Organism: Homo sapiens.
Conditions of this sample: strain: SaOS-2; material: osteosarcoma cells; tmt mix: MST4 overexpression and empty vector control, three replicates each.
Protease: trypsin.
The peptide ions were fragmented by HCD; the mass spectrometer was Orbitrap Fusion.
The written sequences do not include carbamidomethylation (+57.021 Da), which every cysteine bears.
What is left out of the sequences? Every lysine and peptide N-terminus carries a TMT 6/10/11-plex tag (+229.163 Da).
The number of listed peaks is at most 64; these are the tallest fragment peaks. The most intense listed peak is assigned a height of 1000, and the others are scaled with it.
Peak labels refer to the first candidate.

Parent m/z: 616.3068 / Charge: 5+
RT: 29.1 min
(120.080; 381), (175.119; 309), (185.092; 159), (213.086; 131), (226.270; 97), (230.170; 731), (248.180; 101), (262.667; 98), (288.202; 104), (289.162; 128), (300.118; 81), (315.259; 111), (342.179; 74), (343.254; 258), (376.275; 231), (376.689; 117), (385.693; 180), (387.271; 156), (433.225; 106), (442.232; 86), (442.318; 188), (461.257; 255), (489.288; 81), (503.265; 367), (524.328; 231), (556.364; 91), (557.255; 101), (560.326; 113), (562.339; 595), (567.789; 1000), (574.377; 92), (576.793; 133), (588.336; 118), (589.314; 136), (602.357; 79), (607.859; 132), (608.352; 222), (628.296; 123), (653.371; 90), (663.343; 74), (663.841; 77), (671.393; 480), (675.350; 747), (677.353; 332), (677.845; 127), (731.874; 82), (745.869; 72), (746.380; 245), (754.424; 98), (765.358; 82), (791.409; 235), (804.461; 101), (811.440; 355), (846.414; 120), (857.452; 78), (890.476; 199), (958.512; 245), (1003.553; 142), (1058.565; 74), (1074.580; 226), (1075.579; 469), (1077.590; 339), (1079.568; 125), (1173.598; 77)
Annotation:
m/z 175.119: y1 +R
m/z 288.202: y2 +L
m/z 387.271: y3 +V
m/z 524.328: y4 +H
m/z 262.667: y4^2
m/z 653.371: y5 +E
m/z 754.424: y6 +T
m/z 811.440: y7 +G
m/z 958.512: y8 +F
m/z 1173.598: y10 +SQ
m/z 461.257: b3 +GSS
m/z 560.326: b4 +V
m/z 675.350: b5 +D
m/z 746.380: b6 +A
m/z 677.353: b11^2
m/z 745.869: b12^2 +H
m/z 1079.568: b9-NH3
m/z 300.118: internal-PDS
m/z 120.080: immonium F
m/z 230.170: intact tag
Peptide call: GSSVDAPPRPCHTTPDSQFGTEHVLR
Certainty: 0.99
Formula: C128[13C]4H206N39[15N]O43S
Share of listed intensity explained: 37%
From protein: Extended synaptotagmin-1 (ESYT1, Q9BSJ8)
Stretches of unproven order: G1-S3, P7-C11, T13-D16, S17-Q18